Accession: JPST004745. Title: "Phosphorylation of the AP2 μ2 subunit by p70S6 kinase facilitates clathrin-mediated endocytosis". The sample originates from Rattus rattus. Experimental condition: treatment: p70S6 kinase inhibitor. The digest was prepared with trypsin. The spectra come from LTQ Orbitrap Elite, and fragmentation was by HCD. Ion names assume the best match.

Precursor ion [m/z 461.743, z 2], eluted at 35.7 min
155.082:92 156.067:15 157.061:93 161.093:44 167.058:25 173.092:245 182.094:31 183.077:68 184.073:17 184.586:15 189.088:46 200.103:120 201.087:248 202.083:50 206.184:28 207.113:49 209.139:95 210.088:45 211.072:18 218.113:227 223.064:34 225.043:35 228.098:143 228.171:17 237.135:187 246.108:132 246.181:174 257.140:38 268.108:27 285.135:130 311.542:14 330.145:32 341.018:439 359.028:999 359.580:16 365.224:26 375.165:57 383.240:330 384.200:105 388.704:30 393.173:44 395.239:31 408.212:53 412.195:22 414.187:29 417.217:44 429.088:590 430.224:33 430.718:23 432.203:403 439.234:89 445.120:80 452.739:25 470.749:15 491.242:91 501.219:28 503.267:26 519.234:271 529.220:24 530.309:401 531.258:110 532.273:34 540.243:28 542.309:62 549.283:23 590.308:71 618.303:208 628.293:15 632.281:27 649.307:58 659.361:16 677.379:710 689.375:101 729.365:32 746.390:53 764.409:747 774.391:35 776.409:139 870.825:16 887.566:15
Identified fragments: a2 (218.113), b2-H2O (228.098), y2-H2O (228.171), b2 (246.108), y2 (246.181), b3-H2O (375.165), y3 (383.240), internal FHV (384.200), b3 (393.173), internal FFH (432.203), prec-H2O²⁺ (452.739), internal SFFH (519.234), y4 (530.309), b4 (540.243), y5 (677.379), y6 (764.409)
Matches:
#1 [+57.0215]-TSFFHVK	leaning, 75%
#2 something else	doubtful, 25%